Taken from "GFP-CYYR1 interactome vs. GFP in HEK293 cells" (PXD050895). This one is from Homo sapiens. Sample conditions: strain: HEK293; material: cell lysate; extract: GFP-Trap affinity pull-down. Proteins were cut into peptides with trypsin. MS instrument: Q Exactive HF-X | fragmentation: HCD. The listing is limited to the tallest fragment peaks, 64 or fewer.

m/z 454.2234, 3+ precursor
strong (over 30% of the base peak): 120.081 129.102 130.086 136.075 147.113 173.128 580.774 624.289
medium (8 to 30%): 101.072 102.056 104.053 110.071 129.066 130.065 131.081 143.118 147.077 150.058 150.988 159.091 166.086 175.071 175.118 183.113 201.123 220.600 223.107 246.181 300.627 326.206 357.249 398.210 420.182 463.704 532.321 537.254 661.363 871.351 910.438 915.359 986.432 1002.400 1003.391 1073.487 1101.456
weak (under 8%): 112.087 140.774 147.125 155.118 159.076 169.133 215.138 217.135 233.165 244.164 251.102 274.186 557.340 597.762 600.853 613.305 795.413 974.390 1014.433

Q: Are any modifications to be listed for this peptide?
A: None to report.

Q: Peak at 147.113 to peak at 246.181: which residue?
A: A gap of 99.068 fits valine (V), residue mass 99.068.

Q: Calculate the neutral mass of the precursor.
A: 1359.648 Da, where the mass equals 3 times (m/z − 1.00728).

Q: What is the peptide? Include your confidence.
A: ISSYDDRFMVK - almost certain, 99%

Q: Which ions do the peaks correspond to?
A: immonium Y (136.075), y1 (147.113), y10^2+ (624.289), y1-H2O (129.102), immonium F (120.081), y1-NH3 (130.086), a2 (173.128), y9^2+ (580.774), internal-SY-CO (223.107), b2 (201.123), immonium M (104.053), y2 (246.181), internal-SS-CO (147.077), y7 (910.438), y8^2+ (537.254), internal-SS (175.071), y6^2+ (398.210), b2-H2O (183.113), internal-SY (251.102), immonium R-NH3 (112.087), y6 (795.413)

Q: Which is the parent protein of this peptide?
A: Protein KHNYN (KHNYN, O15037), residues 520 to 530.

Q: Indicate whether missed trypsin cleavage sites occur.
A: Yes: after R7 (1 in all).

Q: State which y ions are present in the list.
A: y1, y2, y6, y7, y8, y9 and y10.

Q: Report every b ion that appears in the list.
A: b2.